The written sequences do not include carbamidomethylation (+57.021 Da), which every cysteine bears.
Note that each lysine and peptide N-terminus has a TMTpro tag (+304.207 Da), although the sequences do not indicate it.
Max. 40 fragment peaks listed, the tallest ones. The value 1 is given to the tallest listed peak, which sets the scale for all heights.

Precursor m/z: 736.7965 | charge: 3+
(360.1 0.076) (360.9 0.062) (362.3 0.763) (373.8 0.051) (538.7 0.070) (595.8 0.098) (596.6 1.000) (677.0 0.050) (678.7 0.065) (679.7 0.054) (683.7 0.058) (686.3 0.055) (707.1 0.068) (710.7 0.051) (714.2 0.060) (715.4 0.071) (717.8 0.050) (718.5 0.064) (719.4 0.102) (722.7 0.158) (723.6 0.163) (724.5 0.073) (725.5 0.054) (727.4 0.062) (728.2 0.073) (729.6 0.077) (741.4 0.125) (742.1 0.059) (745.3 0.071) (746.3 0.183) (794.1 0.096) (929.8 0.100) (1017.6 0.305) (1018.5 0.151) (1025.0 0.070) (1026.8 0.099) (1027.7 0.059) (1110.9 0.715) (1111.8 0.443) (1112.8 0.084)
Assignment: KLLLDPSSPPTK - highly likely, 90%
Mods: only the fixed ones; Calculated mass: 2207.3711 Da; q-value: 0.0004; Taxon: Homo sapiens; Precursor neutral mass: 2207.368 Da; Residues whose order the peaks leave open: K1-D5, P6-S8, P9-K12
Ion assignments:
| m/z | ion |
|---|---|
| 373.8 | y4++ |
| 596.6 | b5++ |
| 746.3 | y4+ |
| 1017.6 | y7+ |
| 1018.5 | y7+ M+1 |

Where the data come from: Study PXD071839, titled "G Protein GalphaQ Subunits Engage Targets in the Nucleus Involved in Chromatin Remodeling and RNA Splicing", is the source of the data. The sample analysed here came from Homo sapiens. Biotin labeling (500 µM, 1 h), streptavidin pulldown, on-bead trypsin digestion, TMT10plex labeling, high-pH reversed-phase fractionation into 8 fractions; nano-LC C18 on Orbitrap Fusion with multinotch SPS-MS3; Proteome Discoverer 2.4. Recorded for this sample: strain: HEK293A; material: cells; extract: streptavidin pulldown of biotinylated proteins; multiplexed conditions: Galphaq(Q209L)-TurboID, Galphaq(wild type)-TurboID, TurboID-CaaX control. The proteins had been digested by trypsin. Fragmentation: CID; instrument: Orbitrap Fusion. Fragments were measured at unit resolution, so match them within 0.5 m/z.